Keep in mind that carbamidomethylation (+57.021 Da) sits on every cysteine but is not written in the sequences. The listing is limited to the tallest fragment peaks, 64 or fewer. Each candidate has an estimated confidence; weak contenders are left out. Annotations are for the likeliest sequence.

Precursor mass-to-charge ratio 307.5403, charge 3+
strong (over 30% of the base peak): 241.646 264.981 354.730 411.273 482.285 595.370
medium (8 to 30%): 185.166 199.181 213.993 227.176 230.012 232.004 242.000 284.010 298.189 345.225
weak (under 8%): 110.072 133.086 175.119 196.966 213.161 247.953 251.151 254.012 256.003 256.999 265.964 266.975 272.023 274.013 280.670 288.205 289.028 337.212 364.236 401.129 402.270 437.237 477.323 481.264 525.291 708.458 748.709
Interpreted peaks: 175.12 (y1), 288.21 (y2), 345.23 (y3), 482.29 (y4), 241.65 (y4^2+), 595.37 (y5), 298.19 (y5^2+), 708.46 (y6), 354.73 (y6^2+), 411.27 (y7^2+), 213.16 (b2), 185.17 (a2), 199.18 (internal-LL-CO), 227.18 (internal-LL), 251.15 (internal-LH), 364.24 (internal-LLH), 477.32 (internal-LLLH), 110.07 (H immonium)
Best match: VLLLHGIR
How sure: 0.99
Next best: n/a
Modifications: none
Calculated monoisotopic mass: 919.5967 Da
Organism: Homo sapiens
Measured neutral mass: 919.599 Da
Residues whose order the peaks leave open: none

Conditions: Biological source: Homo sapiens. Fragmentation by HCD.